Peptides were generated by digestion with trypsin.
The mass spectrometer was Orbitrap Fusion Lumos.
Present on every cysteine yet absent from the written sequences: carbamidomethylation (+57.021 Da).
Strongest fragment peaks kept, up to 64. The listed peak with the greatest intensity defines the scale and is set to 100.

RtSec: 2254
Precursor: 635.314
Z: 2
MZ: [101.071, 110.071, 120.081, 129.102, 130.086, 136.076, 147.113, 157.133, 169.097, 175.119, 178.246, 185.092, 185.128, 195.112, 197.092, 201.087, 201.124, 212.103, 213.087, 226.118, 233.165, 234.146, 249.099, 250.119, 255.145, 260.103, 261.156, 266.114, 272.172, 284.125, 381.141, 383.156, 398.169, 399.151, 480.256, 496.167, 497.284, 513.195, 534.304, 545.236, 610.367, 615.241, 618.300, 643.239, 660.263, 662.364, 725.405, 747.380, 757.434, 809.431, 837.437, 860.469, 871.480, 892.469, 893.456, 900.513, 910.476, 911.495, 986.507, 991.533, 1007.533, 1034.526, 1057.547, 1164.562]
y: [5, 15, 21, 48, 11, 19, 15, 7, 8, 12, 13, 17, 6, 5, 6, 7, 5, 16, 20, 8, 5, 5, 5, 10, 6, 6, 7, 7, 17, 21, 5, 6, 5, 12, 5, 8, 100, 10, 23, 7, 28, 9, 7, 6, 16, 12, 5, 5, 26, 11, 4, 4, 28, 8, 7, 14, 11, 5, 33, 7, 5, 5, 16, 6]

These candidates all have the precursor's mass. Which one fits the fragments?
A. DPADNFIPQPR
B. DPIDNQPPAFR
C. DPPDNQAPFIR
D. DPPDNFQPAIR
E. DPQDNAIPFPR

Selected: A, DPADNFIPQPR.

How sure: firm
Fragment assignments:
m/z 101.07: immonium Q
m/z 120.08: immonium F
m/z 169.10: int(PA)
m/z 175.12: y1
m/z 185.09: a2
m/z 213.09: b2
m/z 226.12: int(PQ)
m/z 255.15: y2-NH3
m/z 266.11: b3-H2O
m/z 272.17: y2
m/z 284.13: b3
m/z 381.14: b4-H2O
m/z 398.17: int(PADN)
m/z 399.15: b4
m/z 480.26: y4-NH3
m/z 496.17: b5-NH3
m/z 497.28: y4
m/z 513.20: b5
m/z 545.24: int(PADNF)
m/z 610.37: y5
m/z 643.24: b6-NH3
m/z 660.26: b6
m/z 757.43: y6
m/z 871.48: y7
m/z 986.51: y8
m/z 1057.55: y9